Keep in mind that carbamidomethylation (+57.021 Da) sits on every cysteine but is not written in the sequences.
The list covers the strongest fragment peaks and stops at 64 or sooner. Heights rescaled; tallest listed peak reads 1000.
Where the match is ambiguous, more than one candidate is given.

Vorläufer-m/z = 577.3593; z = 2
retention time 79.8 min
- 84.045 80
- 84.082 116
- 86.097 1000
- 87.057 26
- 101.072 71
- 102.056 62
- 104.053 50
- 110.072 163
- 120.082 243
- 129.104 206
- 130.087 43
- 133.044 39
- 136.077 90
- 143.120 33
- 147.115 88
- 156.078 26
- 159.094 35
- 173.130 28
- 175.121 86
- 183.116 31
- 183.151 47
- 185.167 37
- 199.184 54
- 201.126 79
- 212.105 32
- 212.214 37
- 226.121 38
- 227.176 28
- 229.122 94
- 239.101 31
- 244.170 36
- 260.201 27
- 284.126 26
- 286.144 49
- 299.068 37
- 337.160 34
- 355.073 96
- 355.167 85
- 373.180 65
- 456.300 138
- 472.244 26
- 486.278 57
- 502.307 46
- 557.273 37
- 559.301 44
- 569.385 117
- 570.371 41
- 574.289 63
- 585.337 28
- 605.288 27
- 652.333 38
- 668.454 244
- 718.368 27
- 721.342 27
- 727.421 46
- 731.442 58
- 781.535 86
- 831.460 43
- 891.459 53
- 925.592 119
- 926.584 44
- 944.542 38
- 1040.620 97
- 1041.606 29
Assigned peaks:
  175.121 y1 +R
  456.300 y4 +PLA
  569.385 y5 +L
  668.454 y6 +V
  781.535 y7 +I
  925.592 y9 +GS
  1040.620 y10 +D
  229.122 b2 +ID
  286.144 b3 +G
  373.180 b4 +S
  585.337 b6 +IV
  355.167 b4-H2O
  201.126 a2
  86.097 L/I immonium
First choice: IDGSIVLPLAR
Confidence in the match: confident
Modifications: none; Calculated monoisotopic mass: 1152.6867 Da; Precursor mass error: +15.1 ppm; Share of listed intensity explained: 46%; Bond coverage: 8 of 10; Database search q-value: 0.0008; Protein: Endoplasmic reticulum transmembrane helix translocase (ATP13A1, Q9HD20); Position in protein: 787-797; Organism: Homo sapiens; Peptide ends: one end was not made by the enzyme

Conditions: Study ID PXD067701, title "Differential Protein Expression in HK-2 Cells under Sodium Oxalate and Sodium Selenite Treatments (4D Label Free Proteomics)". The sample derives from Homo sapiens. The sample: strain: HK-2; material: cells. The peptides come from proteins digested with trypsin. Fragmentation was carried out by HCD, with Q Exactive as the instrument.